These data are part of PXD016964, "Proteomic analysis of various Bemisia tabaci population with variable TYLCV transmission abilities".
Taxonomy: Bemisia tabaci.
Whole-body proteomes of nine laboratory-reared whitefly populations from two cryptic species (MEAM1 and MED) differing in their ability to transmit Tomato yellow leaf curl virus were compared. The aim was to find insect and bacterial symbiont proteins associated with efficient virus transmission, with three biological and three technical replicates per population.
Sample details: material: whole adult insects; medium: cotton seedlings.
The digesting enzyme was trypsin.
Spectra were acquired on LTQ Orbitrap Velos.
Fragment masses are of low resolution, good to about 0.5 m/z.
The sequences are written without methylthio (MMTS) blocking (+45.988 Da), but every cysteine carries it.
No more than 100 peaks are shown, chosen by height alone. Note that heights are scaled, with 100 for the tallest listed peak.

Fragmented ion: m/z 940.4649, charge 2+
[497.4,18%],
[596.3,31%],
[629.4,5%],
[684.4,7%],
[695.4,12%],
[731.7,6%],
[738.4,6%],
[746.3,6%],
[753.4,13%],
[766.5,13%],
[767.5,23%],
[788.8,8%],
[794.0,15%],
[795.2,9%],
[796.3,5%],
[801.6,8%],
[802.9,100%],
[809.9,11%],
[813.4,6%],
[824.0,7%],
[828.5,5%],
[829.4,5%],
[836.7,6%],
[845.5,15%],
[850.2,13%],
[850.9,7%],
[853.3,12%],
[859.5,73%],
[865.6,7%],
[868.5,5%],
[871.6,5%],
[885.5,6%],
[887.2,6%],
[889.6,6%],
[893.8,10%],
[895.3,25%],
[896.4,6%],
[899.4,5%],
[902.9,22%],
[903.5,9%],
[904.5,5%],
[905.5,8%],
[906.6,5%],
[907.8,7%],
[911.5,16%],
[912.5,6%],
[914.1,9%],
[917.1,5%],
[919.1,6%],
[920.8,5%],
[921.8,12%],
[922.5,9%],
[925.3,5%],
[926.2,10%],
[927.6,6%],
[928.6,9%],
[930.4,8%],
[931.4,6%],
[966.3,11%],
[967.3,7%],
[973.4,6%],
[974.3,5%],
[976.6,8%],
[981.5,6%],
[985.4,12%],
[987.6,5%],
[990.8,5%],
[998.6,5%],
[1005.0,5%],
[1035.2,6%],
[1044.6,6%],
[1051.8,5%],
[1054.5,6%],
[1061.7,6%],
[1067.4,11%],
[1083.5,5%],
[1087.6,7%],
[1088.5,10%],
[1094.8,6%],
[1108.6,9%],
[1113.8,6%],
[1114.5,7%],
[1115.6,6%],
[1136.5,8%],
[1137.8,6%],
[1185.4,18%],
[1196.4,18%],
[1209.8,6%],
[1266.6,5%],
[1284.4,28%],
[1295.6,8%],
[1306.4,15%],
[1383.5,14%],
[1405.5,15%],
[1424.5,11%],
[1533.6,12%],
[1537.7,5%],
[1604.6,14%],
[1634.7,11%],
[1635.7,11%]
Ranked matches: no peptide assigned
Neutral mass: 1878.915 Da